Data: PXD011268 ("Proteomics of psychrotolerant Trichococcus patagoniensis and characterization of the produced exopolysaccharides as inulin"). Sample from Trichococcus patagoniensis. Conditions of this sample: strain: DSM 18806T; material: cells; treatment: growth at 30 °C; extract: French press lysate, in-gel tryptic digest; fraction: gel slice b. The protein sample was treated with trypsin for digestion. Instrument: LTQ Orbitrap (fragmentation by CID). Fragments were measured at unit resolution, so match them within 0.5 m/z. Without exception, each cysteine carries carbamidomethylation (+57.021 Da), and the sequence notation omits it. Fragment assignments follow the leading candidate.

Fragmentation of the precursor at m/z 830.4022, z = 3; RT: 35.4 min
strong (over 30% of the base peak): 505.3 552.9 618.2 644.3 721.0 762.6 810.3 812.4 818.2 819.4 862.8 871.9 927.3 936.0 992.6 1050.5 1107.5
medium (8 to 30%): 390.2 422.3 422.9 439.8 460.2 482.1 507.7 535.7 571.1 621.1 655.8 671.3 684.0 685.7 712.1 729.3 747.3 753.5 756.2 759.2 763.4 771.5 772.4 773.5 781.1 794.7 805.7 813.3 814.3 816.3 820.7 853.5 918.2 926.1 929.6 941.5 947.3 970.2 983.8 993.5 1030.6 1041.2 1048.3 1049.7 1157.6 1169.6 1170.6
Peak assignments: b15-H2O 2+ 819.4 | b16 2+ 871.9 | b19 2+ 1050.5 | b20 2+ 1107.5 | y20 3+ 762.6 | y5 618.2 | y4 505.3 | y6 747.3 | y7-H2O 816.3 | y3 390.2 | b12 2+ 685.7 | y6-H2O 729.3 | y9 1048.3 | y8 947.3
ID: M(+15.99)GHITILTDDQEATLSEIDNTR
P(correct): 90%
Other contenders: n/a
Mods: oxidation on M1
Chemical formula: C102H169N29O41S
Calculated mass: 2488.1751 Da
Precursor error: +3.9 ppm
Matched intensity: 30%
Bond coverage: 9 of 21
Organism: Trichococcus patagoniensis
Neutral mass: 2488.185 Da
Order not fixed by the main ion series: M1-G2, H3-E12, L15-S16, T21-R22